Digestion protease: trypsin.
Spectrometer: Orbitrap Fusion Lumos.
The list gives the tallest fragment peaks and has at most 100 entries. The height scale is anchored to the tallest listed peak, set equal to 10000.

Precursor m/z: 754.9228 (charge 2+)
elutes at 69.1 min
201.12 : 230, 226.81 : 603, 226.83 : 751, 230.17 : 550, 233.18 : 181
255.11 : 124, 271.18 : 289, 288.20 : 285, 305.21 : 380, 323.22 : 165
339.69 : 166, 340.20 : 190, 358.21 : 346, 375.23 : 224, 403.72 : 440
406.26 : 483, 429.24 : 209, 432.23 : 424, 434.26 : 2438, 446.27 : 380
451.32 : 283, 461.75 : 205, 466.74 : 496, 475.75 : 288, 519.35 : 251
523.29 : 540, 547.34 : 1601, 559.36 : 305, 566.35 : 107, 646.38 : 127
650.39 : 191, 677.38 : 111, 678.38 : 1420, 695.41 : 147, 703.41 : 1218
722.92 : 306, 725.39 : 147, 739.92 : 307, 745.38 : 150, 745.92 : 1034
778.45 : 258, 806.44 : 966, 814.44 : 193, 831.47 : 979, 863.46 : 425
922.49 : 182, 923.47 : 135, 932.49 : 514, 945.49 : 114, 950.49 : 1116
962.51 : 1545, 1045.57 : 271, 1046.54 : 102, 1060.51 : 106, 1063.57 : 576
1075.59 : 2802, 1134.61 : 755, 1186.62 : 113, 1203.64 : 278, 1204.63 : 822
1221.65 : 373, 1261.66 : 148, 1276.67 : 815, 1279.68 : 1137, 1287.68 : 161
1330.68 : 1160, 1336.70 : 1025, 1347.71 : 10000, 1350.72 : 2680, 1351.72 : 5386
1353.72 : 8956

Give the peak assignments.
271.18 y2-NH3, 288.20 y2, 305.21 tag ion, 358.21 y3-NH3, 375.23 y3, 406.26 a1, 429.24 y4-NH3, 434.26 b1, 446.27 y4, 519.35 a2, 547.34 b2, 559.36 y5, 646.38 y6, 650.39 a3, 678.38 b3, 703.41 y7, 745.92 parent-H2O 2+, 778.45 a4, 806.44 b4, 814.44 y8-NH3, 831.47 y8, 863.46 b5, 932.49 b6-H2O, 945.49 y9-NH3, 950.49 b6, 962.51 y9, 1045.57 b7-H2O, 1046.54 b7-NH3, 1063.57 b7, 1075.59 y10, 1134.61 b8, 1203.64 b9-H2O, 1221.65 b9

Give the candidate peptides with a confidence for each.
(+304.21)-ELMQGSLASLR 99%

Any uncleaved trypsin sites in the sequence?
The peptide contains none.

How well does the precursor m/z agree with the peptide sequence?
The m/z should be 754.9249 in theory, so the error is -2.8 ppm.